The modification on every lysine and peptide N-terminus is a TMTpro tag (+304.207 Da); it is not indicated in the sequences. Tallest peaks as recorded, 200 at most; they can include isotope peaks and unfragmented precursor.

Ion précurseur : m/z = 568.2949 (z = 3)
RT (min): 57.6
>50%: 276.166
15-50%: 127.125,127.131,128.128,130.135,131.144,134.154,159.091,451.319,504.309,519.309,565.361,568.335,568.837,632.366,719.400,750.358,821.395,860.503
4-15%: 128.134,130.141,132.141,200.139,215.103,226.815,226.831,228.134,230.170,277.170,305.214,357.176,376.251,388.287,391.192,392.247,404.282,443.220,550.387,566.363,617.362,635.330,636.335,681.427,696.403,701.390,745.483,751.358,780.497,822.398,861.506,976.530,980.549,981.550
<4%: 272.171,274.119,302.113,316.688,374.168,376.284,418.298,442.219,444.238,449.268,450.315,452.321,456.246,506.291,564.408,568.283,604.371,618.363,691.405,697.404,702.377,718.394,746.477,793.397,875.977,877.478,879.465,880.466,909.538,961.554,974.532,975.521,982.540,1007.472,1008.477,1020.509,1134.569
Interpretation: SGGEDAWMNK [very strong, 99%]
Monoisotopic mass: 1701.8642 Da
Precursor mass error: -0.8 ppm
Intensity explained: 42%
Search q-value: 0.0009
Protein match: Uncharacterized protein (Bd2910, Q6MJ73)
Residues: 192-201
Species: Bdellovibrio bacteriovorus
Observed mass: 1701.863 Da
Annotated peaks: {"127.125": "tag reporter", "127.131": "tag reporter", "128.128": "tag reporter", "128.134": "tag reporter", "130.135": "tag reporter", "130.141": "tag reporter", "131.144": "tag reporter", "132.141": "tag reporter", "134.154": "tag reporter", "159.091": "imm. W", "305.214": "whole tag", "392.247": "b1", "449.268": "b2", "451.319": "y1", "452.321": "y1 M+1", "506.291": "b3", "565.361": "y2", "566.363": "y2 M+1", "635.330": "b4", "636.335": "b4 M+1", "696.403": "y3", "697.404": "y3 M+1", "750.358": "b5", "751.358": "b5 M+1", "793.397": "a6", "821.395": "b6", "822.398": "b6 M+1", "1007.472": "b7", "1008.477": "b7 M+1"}

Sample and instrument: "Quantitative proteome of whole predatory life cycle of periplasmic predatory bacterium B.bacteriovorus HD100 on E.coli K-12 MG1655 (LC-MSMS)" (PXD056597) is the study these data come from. The sample under study is from Bdellovibrio bacteriovorus HD100. Sample conditions: strain: HD100 and K-12 MG1655; material: cell pellet; genotype: wild type; medium: Ca/HEPES buffer. enzyme=trypsin. Mass spectrometer: Orbitrap Fusion Lumos.